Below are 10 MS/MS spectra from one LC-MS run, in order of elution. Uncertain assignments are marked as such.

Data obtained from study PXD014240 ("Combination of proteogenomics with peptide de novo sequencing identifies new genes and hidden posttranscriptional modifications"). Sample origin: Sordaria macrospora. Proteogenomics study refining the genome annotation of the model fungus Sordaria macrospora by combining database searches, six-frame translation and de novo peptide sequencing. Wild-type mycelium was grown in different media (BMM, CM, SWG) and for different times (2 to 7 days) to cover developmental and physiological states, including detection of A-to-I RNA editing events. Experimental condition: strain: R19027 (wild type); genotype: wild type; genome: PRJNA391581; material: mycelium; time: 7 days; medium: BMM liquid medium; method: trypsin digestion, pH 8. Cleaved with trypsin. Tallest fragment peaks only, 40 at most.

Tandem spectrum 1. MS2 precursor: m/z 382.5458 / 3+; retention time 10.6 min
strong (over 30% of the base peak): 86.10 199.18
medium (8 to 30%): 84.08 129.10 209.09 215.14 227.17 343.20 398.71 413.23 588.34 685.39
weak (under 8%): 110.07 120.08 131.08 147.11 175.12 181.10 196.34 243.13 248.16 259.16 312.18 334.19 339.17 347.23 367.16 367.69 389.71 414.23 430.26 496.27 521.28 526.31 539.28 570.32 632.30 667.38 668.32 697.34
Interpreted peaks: none made
Sequence: unknown

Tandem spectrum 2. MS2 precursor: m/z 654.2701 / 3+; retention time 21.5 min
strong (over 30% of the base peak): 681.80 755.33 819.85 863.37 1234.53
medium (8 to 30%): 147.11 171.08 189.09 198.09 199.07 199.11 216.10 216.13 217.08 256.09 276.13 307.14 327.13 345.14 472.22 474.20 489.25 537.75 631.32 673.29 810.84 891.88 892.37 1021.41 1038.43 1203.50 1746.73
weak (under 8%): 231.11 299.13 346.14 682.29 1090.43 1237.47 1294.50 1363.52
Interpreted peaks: none made
Sequence: no confident match

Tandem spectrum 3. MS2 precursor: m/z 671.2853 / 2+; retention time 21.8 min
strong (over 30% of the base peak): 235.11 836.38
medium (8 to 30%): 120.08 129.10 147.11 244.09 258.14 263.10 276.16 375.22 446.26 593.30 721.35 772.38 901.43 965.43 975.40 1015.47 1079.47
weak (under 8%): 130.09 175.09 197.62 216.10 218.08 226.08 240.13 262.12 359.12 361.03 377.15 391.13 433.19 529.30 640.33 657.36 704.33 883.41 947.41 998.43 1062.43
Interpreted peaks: none made
Sequence: unassigned

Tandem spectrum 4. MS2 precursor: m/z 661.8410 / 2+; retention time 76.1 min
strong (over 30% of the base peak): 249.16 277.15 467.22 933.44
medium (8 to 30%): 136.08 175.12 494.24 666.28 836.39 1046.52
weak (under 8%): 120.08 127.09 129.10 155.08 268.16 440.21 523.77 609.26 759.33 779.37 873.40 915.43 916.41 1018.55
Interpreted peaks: 136.08 [immonium Y], 175.12 [y1+], 249.16 [a2+], 277.15 [b2+], 467.22 [y7++], 523.77 [y8++], 915.43 [y7-H2O+], 916.41 [y7-NH3+], 933.44 [y7+], 1046.52 [y8+]
Sequence: LYIWTVNEER
Assignment confidence: 70%
Could also be: none of these [30%]

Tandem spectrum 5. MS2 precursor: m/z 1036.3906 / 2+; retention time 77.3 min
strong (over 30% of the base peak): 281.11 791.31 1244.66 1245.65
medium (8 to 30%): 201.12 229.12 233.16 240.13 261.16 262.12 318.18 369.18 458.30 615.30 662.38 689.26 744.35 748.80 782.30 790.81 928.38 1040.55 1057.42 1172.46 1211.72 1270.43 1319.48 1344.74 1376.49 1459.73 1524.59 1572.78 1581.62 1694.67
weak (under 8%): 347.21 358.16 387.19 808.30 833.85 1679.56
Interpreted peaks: none made
Sequence: unidentified

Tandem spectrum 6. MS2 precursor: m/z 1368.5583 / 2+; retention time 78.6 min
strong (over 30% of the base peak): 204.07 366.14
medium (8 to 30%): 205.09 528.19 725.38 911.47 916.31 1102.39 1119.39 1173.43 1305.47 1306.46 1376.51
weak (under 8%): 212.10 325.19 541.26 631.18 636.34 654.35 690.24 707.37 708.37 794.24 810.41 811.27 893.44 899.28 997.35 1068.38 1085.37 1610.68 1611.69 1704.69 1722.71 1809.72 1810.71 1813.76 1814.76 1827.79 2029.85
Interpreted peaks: none made
Sequence: none found

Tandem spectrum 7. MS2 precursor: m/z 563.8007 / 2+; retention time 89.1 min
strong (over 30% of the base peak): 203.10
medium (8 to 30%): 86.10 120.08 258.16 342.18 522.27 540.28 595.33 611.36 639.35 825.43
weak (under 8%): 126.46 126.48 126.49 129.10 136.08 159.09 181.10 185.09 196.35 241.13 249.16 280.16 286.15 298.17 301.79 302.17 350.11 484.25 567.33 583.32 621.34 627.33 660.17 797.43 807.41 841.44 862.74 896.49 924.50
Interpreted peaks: none made
Sequence: unknown

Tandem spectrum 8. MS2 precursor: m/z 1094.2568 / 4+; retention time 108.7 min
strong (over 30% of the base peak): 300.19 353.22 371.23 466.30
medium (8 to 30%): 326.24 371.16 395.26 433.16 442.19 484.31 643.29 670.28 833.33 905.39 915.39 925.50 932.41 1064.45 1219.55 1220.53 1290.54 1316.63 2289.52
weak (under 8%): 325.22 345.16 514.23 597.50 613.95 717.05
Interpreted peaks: none made
Sequence: unassigned

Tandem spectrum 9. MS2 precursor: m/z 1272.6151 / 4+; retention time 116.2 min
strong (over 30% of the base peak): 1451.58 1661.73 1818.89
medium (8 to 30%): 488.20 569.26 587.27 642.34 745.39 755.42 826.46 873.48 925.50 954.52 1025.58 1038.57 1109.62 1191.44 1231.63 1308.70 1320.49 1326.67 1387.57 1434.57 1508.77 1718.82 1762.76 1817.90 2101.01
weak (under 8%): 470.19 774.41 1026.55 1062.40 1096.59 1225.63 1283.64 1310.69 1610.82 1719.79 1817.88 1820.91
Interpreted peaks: none made
Sequence: unassigned

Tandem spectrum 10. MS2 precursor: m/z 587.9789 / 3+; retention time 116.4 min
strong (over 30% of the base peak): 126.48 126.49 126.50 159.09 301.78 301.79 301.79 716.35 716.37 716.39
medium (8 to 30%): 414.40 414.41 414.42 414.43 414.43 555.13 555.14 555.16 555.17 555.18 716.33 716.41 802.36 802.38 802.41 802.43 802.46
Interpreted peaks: none made
Sequence: unidentified